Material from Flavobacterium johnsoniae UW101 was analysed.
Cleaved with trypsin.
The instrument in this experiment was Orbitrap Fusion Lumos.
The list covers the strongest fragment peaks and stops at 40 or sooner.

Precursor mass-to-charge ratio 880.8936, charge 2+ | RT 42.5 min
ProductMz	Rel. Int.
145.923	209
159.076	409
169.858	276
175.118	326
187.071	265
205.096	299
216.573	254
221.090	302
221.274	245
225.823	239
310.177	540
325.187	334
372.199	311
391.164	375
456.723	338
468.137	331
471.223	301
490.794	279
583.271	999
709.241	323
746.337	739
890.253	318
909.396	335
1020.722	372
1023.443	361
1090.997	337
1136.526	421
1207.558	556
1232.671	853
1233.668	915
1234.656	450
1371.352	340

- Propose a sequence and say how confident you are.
  - DAFGYALNYYTGDYK - almost certain

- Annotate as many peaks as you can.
  583.271: y5+; 746.337: y6+; 1207.558: y10+; 310.177: y2+; 1136.526: y9+; 159.076: a2+; 391.164: b4+; 1023.443: y8+; 909.396: y7+; 187.071: b2+

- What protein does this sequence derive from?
  YD repeat protein (Fjoh_0606, A5FMC0), residues 2523 to 2537.